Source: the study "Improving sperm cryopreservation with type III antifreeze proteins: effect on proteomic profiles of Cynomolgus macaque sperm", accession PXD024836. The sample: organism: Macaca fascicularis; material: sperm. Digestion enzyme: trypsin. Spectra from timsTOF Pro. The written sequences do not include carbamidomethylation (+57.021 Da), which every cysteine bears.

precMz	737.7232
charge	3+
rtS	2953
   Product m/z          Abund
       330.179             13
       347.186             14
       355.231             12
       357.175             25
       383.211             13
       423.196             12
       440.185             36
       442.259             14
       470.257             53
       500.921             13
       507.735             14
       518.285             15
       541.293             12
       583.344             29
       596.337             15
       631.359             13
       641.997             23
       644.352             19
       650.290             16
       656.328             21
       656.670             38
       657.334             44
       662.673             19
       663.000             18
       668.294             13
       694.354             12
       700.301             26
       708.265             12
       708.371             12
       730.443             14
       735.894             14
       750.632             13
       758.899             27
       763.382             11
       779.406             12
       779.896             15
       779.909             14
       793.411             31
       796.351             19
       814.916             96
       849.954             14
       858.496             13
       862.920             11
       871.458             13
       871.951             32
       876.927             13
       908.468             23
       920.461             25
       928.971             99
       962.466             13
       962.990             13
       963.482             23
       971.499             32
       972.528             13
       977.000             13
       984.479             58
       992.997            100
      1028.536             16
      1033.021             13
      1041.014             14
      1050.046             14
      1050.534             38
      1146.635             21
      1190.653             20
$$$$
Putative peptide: ILQDIASGSHPFSQVLK(carb)EAK 60%; alternatively ILQDIASGSHPFSQVLKEAK(carb) 15%
The doubt is over which residue is modified.
Measured neutral mass: 2210.148 Da
Annotated peaks, taking the likeliest candidate: {"y3": 347.186, "b3": 355.231, "internal-LQD": 357.175, "a4": 442.259, "b4": 470.257, "y4": 518.285, "b5": 583.344, "y6": 730.443, "y13^2": 735.894, "y14^2": 779.406, "y14^2 13C": 779.909, "y15^2": 814.916, "y7": 858.496, "y16^2": 871.458, "y17-NH3^2": 920.461, "y17^2": 928.971, "y18-NH3^2": 984.479, "y18^2": 992.997, "b19^2": 1033.021, "y19-NH3^2": 1041.014}